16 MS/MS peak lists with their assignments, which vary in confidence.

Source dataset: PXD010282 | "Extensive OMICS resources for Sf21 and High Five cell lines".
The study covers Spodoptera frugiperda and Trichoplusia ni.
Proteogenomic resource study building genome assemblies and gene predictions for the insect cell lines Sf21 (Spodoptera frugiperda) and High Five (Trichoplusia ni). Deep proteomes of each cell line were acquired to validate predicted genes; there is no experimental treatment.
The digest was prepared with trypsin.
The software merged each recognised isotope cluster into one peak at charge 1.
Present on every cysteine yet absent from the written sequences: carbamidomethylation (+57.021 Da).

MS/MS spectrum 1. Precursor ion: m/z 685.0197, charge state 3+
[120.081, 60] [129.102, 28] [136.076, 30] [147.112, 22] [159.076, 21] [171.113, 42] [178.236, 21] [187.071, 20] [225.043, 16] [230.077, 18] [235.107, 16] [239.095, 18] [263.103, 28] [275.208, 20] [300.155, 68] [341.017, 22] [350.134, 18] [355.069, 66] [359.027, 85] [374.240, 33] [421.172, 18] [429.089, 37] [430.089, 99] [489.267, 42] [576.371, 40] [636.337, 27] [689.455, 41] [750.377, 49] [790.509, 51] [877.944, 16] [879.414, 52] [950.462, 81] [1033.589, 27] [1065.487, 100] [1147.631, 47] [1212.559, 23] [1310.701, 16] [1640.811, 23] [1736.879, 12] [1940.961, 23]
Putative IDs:
1) LGELN[Deamidated]NTYNNETISTLKK, probability 0.55
2) LGELNN[Deamidated]TYNNETISTLKK, probability 0.45
The site of the modification is ambiguous.
Ions assigned, assuming the first: 300.155 is b3 | 790.509 is y7 | 1147.631 is y10 | 171.113 is b2 | 689.455 is y6 | 576.371 is y5 | 136.076 is imm. Y | 129.102 is y1-H2O | 1033.589 is y9 | 1640.811 is y14 | 147.112 is y1 | 275.208 is y2 | 1310.701 is y11 | 1736.879 is y15-NH3

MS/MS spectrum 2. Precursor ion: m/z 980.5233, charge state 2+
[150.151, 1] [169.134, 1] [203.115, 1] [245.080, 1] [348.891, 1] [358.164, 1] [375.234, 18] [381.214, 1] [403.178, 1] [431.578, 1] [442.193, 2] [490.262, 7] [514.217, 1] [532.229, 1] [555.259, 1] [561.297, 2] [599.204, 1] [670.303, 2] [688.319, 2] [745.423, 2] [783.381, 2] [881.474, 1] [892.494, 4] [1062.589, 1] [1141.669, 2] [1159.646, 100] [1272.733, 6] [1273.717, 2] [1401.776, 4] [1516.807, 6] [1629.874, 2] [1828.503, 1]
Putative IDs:
1) GVSSLDEIPGLFALAN[Deamidated]VTR, probability 0.99
Ions assigned: 1159.646 is y11 | 375.234 is y3 | 490.262 is y4 | 1272.733 is y12 | 1516.807 is y14 | 1401.776 is y13 | 892.494 is y8 | 688.319 is b7 | 745.423 is y7 | 783.381 is b8-H2O | 1629.874 is y15 | 561.297 is y5 | 670.303 is b7-H2O | 1062.589 is y10 | 358.164 is internal-LDE

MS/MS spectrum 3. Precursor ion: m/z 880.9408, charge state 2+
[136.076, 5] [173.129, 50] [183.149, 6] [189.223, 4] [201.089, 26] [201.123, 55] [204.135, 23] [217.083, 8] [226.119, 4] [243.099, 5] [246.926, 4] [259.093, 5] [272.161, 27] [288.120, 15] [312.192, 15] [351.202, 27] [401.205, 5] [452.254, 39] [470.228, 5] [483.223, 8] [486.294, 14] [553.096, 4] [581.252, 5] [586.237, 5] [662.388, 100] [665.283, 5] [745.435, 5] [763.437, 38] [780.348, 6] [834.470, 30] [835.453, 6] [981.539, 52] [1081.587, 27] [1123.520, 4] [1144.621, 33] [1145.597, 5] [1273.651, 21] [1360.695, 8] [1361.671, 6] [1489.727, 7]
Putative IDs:
1) SLAESEYFATPITFGK, probability 0.99
Ions assigned: 662.388 is y6 | 201.123 is b2 | 981.539 is y9 | 173.129 is a2 | 452.254 is y4 | 763.437 is y7 | 1144.621 is y10 | 834.470 is y8 | 351.202 is y3 | 272.161 is b3 | 201.089 is internal-AE | 204.135 is y2 | 1273.651 is y11 | 312.192 is internal-TPI | 288.120 is internal-AES | 1360.695 is y12 | 483.223 is internal-YFAT | 217.083 is internal-ES | 1489.727 is y13 | 780.348 is b7 | 401.205 is b4 | 470.228 is b5-H2O | 136.076 is imm. Y | 745.435 is y7-H2O

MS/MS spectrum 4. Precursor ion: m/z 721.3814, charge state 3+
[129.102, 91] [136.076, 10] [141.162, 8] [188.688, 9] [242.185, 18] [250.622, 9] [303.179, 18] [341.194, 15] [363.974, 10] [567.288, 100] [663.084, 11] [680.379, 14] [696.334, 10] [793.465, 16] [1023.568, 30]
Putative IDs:
1) LKPSQQEAQQTELLPEHGK picked at isotope +1, probability 0.90
Ions assigned: 567.288 is y5 | 129.102 is y1-H2O | 242.185 is b2 | 793.465 is y7 | 341.194 is y3 | 680.379 is y6

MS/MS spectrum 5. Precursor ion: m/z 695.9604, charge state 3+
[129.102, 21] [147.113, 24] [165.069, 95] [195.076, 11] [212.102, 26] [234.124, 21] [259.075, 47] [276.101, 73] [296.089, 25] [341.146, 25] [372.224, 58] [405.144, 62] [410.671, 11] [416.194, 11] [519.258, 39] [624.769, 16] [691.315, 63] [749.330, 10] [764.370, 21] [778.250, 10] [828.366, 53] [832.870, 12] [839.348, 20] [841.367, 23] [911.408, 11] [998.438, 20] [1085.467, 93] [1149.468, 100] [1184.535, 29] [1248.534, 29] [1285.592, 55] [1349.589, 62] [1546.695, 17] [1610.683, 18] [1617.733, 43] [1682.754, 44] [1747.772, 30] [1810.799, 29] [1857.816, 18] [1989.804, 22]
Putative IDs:
1) M[Oxidation]QEANFTVSSM[Dioxidation]HGDMPQK, probability 0.25
2) M[Oxidation]QEANFTVSSMHGDM[Dioxidation]PQK, probability 0.10
The site of the modification is ambiguous.
Ions assigned, assuming the first: 1149.468 is y10 | 276.101 is b2 | 1349.589 is y12 | 405.144 is b3 | 372.224 is y3 | 259.075 is b2-NH3 | 1248.534 is y11 | 212.102 is b2-CH4SO | 341.146 is b3-CH4SO | 147.113 is y1 | 841.367 is y15²⁺ | 129.102 is y1-H2O | 1610.683 is y14 | 624.769 is y11²⁺

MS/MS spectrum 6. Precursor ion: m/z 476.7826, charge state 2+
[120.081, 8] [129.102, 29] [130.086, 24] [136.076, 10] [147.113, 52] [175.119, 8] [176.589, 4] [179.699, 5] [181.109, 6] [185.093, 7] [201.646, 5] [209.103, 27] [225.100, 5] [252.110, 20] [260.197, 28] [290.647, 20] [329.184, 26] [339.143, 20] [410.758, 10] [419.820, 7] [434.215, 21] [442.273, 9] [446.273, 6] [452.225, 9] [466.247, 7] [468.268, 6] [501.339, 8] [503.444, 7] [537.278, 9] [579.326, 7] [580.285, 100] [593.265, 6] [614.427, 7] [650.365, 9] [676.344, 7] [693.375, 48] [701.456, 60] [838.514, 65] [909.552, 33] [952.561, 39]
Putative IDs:
1) [Carbamyl]-AHSIQIIK, probability 0.90
Ions assigned: 580.285 is b5 | 838.514 is y7 | 701.456 is y6 | 147.113 is y1 | 693.375 is b6 | 952.561 is precursor | 129.102 is y1-H2O | 260.197 is y2 | 329.184 is internal-SIQ | 130.086 is y1-NH3 | 434.215 is b4-H2O | 252.110 is b2 | 339.143 is b3 | 290.647 is b5²⁺ | 410.758 is y7-H2O²⁺ | 452.225 is b4 | 501.339 is y4 | 676.344 is b6-NH3 | 614.427 is y5 | 468.268 is precursor-NH3²⁺ | 225.100 is internal-HS

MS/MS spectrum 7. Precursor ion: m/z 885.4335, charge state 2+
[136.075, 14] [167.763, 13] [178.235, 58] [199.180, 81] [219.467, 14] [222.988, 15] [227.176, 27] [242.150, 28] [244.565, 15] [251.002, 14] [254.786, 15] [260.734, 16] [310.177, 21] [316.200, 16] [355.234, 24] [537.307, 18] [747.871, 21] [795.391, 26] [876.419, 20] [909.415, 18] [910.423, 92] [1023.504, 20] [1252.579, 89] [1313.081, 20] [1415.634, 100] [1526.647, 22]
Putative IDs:
1) ILQYNDIN[Deamidated]EENLYK, probability 0.99
Ions assigned: 1415.634 is y11 | 910.423 is y7 | 1252.579 is y10 | 199.180 is a2 | 242.150 is internal-LQ | 227.176 is b2 | 795.391 is y6 | 355.234 is b3 | 1526.647 is y12-NH3 | 310.177 is y2 | 1023.504 is y8 | 876.419 is precursor-H2O²⁺ | 537.307 is y4 | 136.075 is imm. Y

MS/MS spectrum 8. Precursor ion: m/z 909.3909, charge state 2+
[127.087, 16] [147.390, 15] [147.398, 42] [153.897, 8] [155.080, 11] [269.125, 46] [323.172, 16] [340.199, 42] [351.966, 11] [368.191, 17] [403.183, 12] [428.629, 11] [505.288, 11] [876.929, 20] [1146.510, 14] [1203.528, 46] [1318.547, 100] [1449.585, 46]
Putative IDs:
1) GPNVMN[Deamidated]GYYENEEATK picked at isotope +1, probability 0.80
Ions assigned: 1318.547 is y11 | 269.125 is b3 | 1203.528 is y10 | 1449.585 is y12 | 340.199 is a4 | 368.191 is b4 | 127.087 is a2 | 1146.510 is y9 | 155.080 is b2

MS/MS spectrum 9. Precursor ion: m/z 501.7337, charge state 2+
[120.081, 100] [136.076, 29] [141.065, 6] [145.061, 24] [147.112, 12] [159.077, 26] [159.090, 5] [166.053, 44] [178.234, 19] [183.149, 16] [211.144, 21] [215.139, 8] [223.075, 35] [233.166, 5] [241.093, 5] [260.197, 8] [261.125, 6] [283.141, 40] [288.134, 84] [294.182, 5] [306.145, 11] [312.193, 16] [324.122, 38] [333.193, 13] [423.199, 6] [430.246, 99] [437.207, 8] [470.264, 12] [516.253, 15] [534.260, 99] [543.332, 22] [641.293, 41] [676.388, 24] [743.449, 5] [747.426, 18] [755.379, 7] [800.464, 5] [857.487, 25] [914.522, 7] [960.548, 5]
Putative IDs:
1) GTFYPLTGM[Oxidation], probability 0.99
Ions assigned: 120.081 is imm. F | 534.260 is y5 | 288.134 is b3-H2O | 166.053 is y1 | 324.122 is y3 | 223.075 is y2 | 136.076 is imm. Y | 159.077 is b2 | 211.144 is internal-PL | 183.149 is internal-PL-CO | 312.193 is internal-PLT | 516.253 is y5-H2O | 470.264 is y5-CH4SO | 306.145 is b3 | 437.207 is y4 | 215.139 is internal-LT | 141.065 is b2-H2O | 261.125 is internal-YP | 294.182 is internal-PLT-H2O

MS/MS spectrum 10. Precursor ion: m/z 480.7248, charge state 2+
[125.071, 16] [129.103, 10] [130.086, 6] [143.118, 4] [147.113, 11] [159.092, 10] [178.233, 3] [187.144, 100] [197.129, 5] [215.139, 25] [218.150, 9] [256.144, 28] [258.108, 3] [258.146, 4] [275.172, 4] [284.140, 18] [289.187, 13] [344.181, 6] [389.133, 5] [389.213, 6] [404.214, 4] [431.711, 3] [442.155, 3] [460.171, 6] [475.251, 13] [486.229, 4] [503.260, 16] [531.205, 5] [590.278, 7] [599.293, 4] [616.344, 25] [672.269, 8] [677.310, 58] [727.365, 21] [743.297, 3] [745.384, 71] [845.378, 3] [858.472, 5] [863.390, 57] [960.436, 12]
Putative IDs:
1) PWSDADAAK, probability 0.99
Ions assigned: 677.310 is y7 | 863.390 is y8 | 256.144 is a2 | 284.140 is b2 | 289.187 is y3 | 475.251 is y5 | 960.436 is precursor | 147.113 is y1 | 159.092 is imm. W | 129.103 is y1-H2O | 218.150 is y2 | 672.269 is b6 | 590.278 is y6 | 130.086 is y1-NH3 | 389.133 is internal-SDAD | 404.214 is y4 | 258.108 is internal-ADA | 845.378 is y8-H2O | 743.297 is b7

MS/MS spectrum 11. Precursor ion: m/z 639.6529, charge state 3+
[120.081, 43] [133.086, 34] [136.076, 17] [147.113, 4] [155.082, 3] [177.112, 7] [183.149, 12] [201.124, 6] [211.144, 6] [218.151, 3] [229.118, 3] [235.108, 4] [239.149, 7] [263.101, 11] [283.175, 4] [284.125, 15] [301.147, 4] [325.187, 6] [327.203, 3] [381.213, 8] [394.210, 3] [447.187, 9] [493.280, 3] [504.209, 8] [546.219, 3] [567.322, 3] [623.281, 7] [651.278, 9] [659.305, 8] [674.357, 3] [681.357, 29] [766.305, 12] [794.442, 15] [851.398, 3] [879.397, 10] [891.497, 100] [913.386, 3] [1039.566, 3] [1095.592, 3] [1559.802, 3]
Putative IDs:
1) FDIPGEYGFPLNSVYAK, probability 0.99
Ions assigned: 891.497 is y8 | 120.081 is imm. F | 681.357 is y6 | 136.076 is imm. Y | 284.125 is internal-PGE | 794.442 is y7 | 183.149 is internal-IP-CO | 263.101 is b2 | 879.397 is b8 | 651.278 is internal-PGEYGF | 447.187 is internal-PGEY | 659.305 is b6 | 381.213 is y3 | 504.209 is internal-PGEYG | 201.124 is y2-NH3 | 211.144 is internal-IP | 325.187 is internal-PLN | 235.108 is a2 | 147.113 is y1 | 155.082 is internal-PG | 674.357 is internal-PLNSVY | 229.118 is internal-DI | 851.398 is a8 | 218.151 is y2 | 1095.592 is y10

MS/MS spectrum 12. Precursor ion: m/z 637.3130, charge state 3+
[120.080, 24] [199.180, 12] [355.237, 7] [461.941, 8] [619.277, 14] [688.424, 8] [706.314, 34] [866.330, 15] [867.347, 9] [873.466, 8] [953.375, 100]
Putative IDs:
1) LLQIGNFAVSCSSDQNR picked at isotope +1, probability 0.90
Ions assigned: 953.375 is y8 | 706.314 is y6 | 120.080 is imm. F | 866.330 is y7 | 619.277 is y5 | 199.180 is a2 | 355.237 is b3

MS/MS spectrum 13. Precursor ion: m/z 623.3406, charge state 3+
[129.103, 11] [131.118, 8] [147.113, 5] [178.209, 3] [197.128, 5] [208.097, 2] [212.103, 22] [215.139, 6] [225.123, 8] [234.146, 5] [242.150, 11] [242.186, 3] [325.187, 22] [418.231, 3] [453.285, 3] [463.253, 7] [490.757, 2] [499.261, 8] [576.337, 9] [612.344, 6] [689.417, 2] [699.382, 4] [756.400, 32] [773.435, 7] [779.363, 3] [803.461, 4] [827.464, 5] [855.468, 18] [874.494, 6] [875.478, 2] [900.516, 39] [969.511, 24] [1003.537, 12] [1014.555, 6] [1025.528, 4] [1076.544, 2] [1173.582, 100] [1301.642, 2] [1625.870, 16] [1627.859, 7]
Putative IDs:
1) IQPNLKPPTVCLETEK picked at isotope +1, probability 0.80
Ions assigned: 1173.582 is y10 | 756.400 is y13-NH3²⁺ | 212.103 is internal-PN | 325.187 is internal-PNL | 1625.870 is y14 | 129.103 is y1-H2O | 242.150 is b2 | 225.123 is b2-NH3 | 147.113 is y1 | 699.382 is y12-NH3²⁺ | 453.285 is internal-PNLK | 242.186 is internal-LK | 779.363 is y6 | 1076.544 is y9

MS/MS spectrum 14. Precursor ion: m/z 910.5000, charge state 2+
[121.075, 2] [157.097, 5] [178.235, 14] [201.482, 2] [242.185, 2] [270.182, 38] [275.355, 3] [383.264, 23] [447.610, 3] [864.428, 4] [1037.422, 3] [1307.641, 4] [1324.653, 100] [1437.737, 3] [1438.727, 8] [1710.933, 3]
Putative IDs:
1) [Carbamyl]-LLIIPTYVSQSATTNR, probability 0.40
Ions assigned: 1324.653 is y12 | 270.182 is b2 | 383.264 is b3 | 157.097 is b1 | 864.428 is y8 | 1437.737 is y13 | 242.185 is a2

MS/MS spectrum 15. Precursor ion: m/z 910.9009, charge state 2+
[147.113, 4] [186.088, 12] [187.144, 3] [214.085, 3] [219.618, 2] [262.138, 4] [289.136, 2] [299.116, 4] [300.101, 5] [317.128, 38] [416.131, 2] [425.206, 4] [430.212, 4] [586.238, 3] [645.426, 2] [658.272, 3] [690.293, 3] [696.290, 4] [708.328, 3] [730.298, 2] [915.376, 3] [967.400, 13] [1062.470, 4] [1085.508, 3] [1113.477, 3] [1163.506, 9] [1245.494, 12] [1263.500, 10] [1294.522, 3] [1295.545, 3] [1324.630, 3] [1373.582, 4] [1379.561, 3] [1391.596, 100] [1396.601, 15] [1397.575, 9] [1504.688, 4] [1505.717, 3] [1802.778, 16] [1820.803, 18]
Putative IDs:
1) QGMLPMTFANPADYDK, carrying a sodium ion in place of a proton (+21.982 Da) at an undetermined site, probability 0.90
Ions assigned: 1391.596 is y12 | 317.128 is b3 | 1820.803 is precursor | 1396.601 is b13 | 186.088 is b2 | 1163.506 is y10 | 300.101 is b3-NH3 | 1504.688 is y13 | 696.290 is y12²⁺ | 299.116 is b3-H2O | 425.206 is y3 | 262.138 is y2 | 1373.582 is y12-H2O | 430.212 is b4 | 147.113 is y1 | 1062.470 is y9 | 1379.561 is b13-NH3 | 1294.522 is y11 | 915.376 is y8 | 730.298 is y6 | 289.136 is a3

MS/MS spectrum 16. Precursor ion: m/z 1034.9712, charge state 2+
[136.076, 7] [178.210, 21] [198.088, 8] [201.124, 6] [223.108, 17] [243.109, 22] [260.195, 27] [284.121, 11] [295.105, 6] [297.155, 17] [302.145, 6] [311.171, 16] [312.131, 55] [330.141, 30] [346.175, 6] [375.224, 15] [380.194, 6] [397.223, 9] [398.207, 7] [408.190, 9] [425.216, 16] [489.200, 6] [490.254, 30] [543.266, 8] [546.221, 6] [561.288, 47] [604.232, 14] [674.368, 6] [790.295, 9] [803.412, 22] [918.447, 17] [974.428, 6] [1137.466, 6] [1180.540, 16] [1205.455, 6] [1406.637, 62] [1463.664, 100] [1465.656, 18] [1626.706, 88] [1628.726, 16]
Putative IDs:
1) GGQSIYGPEFDDEIAN[Deamidated]DLK, probability 0.99
Ions assigned: 1463.664 is y13 | 1626.706 is y14 | 1406.637 is y12 | 312.131 is b4-H2O | 561.288 is y5 | 330.141 is b4 | 490.254 is y4 | 260.195 is y2 | 803.412 is y7 | 243.109 is b3 | 918.447 is y8 | 425.216 is b5-H2O | 1180.540 is y10 | 375.224 is y3 | 136.076 is imm. Y | 489.200 is internal-PEFD | 302.145 is a4 | 674.368 is y6 | 201.124 is internal-SI